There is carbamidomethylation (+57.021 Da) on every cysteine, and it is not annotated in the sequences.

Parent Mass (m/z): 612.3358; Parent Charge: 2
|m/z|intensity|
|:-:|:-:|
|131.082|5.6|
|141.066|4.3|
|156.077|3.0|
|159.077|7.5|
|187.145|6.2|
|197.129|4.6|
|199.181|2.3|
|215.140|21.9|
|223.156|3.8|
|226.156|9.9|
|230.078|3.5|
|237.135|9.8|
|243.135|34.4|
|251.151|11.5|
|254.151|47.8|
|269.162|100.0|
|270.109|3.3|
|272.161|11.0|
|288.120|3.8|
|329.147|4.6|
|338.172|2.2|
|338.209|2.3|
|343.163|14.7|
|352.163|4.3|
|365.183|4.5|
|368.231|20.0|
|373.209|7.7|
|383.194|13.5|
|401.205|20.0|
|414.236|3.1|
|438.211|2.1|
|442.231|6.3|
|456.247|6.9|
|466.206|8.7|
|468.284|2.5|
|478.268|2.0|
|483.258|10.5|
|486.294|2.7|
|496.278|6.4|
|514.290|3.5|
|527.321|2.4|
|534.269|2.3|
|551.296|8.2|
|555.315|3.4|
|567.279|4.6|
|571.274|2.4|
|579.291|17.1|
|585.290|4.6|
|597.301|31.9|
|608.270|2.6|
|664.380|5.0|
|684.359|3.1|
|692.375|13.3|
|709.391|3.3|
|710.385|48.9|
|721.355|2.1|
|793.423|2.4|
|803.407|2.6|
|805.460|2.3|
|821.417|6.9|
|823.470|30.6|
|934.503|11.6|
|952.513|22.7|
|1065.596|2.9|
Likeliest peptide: GTIEILNDVHL
Probability: 0.99
Modified residues: none | Theoretical neutral mass: 1222.6558 Da | Mass error: +1.1 ppm | Explained intensity: 85% | Backbone bonds with an ion: 8 of 10 | Species: Caenorhabditis elegans | Measured neutral mass: 1222.657 Da
Fragment annotation:
131.08  a2
141.07  b2-H2O
159.08  b2
187.15  TI-CO internal
197.13  TI-H2O internal
215.14  TI internal
230.08  ND internal
237.14  VH internal
243.14  IE internal
251.15  y2-H2O
254.15  b3-H2O
269.16  y2
272.16  b3
329.15  NDV internal
343.16  LND internal
352.16  DVH internal
368.23  y3
373.21  a4
383.19  b4-H2O
401.21  b4
442.23  LNDV internal
456.25  ILND internal
466.21  NDVH internal
483.26  y4
486.29  a5
496.28  b5-H2O
514.29  b5
579.29  y5-H2O
597.30  y5
692.38  y6-H2O
710.39  y6
805.46  y7-H2O
823.47  y7
934.50  y8-H2O
952.51  y8
1065.60  y9

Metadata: Source species: Caenorhabditis elegans. Experimental condition: strain: syp-4::ha(ie29); gfp::cosa-1(meIs8); genotype: HA-tagged SYP-4, GFP-tagged COSA-1; material: meiotic nuclei from germline; time: young adult (48 hours after L1); medium: peptone-enriched nematode growth medium with E. coli OP50; treatment: bait: anti-HA antibody (SYP-4::HA); extract: anti-HA immunoprecipitation, in-gel digestion. Digestion enzyme: chymotrypsin.